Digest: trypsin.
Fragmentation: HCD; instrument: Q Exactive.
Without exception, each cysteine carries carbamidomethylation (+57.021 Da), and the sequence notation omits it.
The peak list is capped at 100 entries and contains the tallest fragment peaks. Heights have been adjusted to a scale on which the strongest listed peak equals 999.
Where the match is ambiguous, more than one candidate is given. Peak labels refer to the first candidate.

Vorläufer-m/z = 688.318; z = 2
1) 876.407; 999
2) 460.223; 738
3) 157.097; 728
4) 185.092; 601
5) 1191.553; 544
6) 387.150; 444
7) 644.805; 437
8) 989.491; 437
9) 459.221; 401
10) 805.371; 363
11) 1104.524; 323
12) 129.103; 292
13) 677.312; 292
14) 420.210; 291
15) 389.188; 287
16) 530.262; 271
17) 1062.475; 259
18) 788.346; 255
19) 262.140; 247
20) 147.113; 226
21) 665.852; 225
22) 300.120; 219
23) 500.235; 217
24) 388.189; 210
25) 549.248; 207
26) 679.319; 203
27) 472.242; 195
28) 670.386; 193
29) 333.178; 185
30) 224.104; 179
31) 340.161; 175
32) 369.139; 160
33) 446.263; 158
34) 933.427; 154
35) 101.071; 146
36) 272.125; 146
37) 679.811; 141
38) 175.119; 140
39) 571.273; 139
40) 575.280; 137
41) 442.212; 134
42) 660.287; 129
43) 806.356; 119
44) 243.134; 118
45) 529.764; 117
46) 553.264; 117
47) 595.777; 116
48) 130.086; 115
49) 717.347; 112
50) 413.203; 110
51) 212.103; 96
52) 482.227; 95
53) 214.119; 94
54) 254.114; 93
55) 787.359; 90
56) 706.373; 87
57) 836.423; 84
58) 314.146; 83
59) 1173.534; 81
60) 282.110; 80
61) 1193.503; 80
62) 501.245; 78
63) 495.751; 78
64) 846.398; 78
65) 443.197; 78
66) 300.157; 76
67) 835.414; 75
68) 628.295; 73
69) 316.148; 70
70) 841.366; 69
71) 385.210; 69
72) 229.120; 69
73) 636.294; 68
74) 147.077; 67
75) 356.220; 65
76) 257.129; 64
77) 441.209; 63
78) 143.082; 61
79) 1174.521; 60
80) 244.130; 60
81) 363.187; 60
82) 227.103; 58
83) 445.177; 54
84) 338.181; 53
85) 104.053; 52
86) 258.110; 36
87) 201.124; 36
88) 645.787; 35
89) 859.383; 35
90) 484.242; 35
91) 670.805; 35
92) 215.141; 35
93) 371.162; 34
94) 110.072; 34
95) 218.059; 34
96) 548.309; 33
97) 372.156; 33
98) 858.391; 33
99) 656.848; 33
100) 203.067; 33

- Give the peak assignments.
  y1 +K 147.113; y2 +D 262.140; y3 +T 363.187; y4 +G 420.210; y5 +E 549.248; y6 +Q 677.312; y7 +Q 805.371; y8 +A 876.407; y9 +L 989.491; y10 +D 1104.524; y11 +S 1191.553; y12++ +P 644.805; b2 +SP 185.092; b3 +S 272.125; b4 +D 387.150; b5 +L 500.235; b6 +A 571.273; y1-H2O 129.103; y1-NH3 130.086; y6-NH3 660.287; y7-H2O 787.359; y7-NH3 788.346; y8-H2O 858.391; y8-NH3 859.383; y11-H2O 1173.534; y11-NH3 1174.521; y12-NH3++ 636.294; b3-H2O 254.114; b4-H2O 369.139; b5-H2O 482.227; b6-H2O 553.264; a2 157.097; a3 244.130; a5 472.242; precursor-H2O++ 679.319; precursor-NH3++ 679.811; internal-DL-CO 201.124; internal-SD 203.067; internal-DL 229.120; internal-QE 258.110; internal-PSD-H2O 282.110; internal-PSD 300.120; internal-DLA 300.157; internal-SDL 316.148; internal-PSDL 413.203; internal-PSDLA 484.242; Imm-Q 101.071

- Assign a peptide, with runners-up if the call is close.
  SPSDLAQQEGTDK, secure, 99%

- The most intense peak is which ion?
  The annotation at m/z 876.407 is y8, which stands for the last 8 residues (AQQEGTDK), charge 1+.

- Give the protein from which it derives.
  ATP synthase subunit f, mitochondrial (C17ORF80, A0A8V1AD71, Gallus gallus), residues 191 to 203.

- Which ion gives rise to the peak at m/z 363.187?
  m/z 363.187 is due to y3, that is, the last 3 residues (TDK), charge 1+.

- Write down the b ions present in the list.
  b2, b3, b4, b5 and b6.